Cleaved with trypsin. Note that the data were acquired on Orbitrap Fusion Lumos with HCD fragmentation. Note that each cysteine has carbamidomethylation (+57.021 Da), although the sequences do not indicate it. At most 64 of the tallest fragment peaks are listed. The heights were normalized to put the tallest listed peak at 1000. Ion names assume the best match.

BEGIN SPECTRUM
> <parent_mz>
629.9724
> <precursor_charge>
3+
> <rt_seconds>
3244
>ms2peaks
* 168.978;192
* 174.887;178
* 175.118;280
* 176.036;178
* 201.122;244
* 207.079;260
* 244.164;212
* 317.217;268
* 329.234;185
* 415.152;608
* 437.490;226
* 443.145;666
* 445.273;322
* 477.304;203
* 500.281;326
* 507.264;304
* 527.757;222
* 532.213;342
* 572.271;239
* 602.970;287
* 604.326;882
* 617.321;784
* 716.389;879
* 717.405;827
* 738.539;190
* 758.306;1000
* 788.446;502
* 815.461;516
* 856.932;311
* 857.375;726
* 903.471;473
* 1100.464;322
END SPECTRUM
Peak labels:
317.217  y3 +GLK
604.326  y6 +SAE
717.405  y7 +L
788.446  y8 +A
903.471  y9 +D
856.932  y16++
176.036  b1 +[Formyl]-M[Oxidation]
532.213  b4 +AER
758.306  b6 +PE
857.375  b7 +V
1100.464  b9 +QD
507.264  y10-H2O++
201.122  int LS
Sequences that fit:
1. [Formyl]-M[Oxidation]AERPEVQDALSAEGLK (90%)
Modified residues: formylation on the N-terminus and oxidation on M1; Molecular formula: C78H130N22O30S; Theoretical neutral mass: 1886.9044 Da; Intensity explained: 48%; Residues whose order the peaks leave open: A2-R4, P5-E6, S12-E14, G15-K17